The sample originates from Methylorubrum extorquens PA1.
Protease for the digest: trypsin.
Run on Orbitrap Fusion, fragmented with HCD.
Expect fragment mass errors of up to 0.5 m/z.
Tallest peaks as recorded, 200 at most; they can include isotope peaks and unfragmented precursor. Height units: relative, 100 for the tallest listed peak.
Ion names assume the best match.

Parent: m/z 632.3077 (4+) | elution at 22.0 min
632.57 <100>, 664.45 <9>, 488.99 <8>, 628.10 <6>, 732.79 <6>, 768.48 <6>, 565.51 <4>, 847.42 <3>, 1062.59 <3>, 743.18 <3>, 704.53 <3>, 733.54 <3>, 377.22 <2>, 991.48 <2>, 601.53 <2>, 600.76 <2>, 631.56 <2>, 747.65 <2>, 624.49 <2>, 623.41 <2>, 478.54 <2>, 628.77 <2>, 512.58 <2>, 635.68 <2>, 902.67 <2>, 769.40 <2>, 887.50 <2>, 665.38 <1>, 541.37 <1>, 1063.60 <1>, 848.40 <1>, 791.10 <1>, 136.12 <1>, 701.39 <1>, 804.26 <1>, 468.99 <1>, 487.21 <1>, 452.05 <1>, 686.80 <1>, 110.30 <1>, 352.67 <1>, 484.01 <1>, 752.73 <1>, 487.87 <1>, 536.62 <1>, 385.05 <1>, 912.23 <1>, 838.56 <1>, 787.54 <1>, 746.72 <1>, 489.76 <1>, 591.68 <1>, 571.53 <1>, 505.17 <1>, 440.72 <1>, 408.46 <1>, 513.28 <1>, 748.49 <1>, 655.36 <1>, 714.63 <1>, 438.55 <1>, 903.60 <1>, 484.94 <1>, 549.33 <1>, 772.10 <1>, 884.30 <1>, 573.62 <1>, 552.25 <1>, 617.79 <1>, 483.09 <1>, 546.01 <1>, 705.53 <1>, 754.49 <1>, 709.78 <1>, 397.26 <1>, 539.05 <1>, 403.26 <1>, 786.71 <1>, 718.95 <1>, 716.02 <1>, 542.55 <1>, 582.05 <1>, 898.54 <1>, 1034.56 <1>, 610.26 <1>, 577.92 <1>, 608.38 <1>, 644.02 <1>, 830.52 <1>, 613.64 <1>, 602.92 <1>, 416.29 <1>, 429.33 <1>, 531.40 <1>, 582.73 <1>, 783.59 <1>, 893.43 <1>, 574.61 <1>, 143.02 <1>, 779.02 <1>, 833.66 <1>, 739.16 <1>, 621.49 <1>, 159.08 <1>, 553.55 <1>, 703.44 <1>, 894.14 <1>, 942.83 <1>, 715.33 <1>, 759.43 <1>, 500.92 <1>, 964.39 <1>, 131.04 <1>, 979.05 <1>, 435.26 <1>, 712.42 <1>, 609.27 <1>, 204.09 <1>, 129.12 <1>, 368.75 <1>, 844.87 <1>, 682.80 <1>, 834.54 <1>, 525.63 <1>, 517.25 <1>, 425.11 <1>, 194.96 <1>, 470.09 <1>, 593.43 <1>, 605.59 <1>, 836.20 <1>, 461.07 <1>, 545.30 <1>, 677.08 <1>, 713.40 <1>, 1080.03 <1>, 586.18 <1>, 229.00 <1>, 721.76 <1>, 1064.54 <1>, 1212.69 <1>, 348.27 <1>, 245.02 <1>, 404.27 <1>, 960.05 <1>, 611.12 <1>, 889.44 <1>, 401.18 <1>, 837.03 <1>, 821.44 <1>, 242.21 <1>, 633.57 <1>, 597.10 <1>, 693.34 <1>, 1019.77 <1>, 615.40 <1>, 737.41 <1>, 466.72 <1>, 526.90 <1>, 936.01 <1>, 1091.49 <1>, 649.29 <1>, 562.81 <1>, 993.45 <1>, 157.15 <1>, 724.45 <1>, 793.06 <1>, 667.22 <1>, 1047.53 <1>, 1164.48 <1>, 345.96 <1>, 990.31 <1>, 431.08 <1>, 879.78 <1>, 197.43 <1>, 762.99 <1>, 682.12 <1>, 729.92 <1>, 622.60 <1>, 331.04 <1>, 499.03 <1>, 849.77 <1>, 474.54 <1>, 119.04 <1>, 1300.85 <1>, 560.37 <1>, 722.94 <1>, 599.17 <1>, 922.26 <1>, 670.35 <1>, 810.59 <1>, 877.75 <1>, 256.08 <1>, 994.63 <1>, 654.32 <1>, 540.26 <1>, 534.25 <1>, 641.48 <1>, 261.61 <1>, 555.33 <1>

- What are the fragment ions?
  110.30 [Imm-H], 136.12 [Imm-Y], 352.67 [b6++], 377.22 [y6++], 478.54 [y8++], 488.99 [y13+++], 536.62 [y15+++], 541.37 [b5+], 542.55 [b5+ M+1], 565.51 [y16+++], 571.53 [y10++], 600.76 [b11++], 628.10 [prec-H2O++++], 628.77 [b12++], 635.68 [y11++], 664.45 [y12++], 704.53 [b6+], 705.53 [b6+ M+1], 732.79 [y13++], 768.48 [y14++], 804.26 [y15++], 838.56 [y16-H2O++], 847.42 [y16++], 887.50 [b17++], 912.23 [y17++], 991.48 [b9+], 1062.59 [b10+], 1063.60 [b10+ M+1]

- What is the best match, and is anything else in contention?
    RIVTAYESAAHGEGESDRNPNPR	99%